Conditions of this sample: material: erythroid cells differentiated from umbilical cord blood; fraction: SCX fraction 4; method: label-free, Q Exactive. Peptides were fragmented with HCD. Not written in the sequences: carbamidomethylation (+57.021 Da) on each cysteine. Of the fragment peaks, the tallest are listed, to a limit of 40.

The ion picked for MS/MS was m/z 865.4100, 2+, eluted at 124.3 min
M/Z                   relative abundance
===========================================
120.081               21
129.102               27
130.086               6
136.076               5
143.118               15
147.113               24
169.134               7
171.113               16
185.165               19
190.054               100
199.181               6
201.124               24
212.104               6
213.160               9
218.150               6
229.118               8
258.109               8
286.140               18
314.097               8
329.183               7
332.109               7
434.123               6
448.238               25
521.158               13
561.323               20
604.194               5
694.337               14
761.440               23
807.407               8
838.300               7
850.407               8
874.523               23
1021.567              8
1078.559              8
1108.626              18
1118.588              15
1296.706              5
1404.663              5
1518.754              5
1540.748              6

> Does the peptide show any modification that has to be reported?
Yes. The peptide carries the following: acetylation on the N-terminus and oxidation on M1.

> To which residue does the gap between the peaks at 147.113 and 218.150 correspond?
A difference of 71.037 is observed; it matches alanine (A), residue mass 71.037.

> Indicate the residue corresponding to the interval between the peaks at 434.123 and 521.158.
Gap 87.035: serine (S), residue mass 87.032.

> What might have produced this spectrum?
[Acetyl]-M[Oxidation]EDSTSFITVITEAK (99%)

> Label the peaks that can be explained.
120.081: immonium F
129.102: y1-H2O
130.086: y1-NH3
147.113: y1
185.165: int VI-CO
190.054: b1
201.124: y2-NH3
213.160: int VI
218.150: y2
314.097: int EDS-H2O
329.183: y3-H2O
332.109: int EDS
434.123: b3
448.238: y4
521.158: b4
561.323: y5
604.194: b5-H2O
761.440: y7
838.300: b7-H2O
874.523: y8
1108.626: y10
1296.706: y12

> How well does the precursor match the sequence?
Calc. m/z 865.4137, error -4.2 ppm.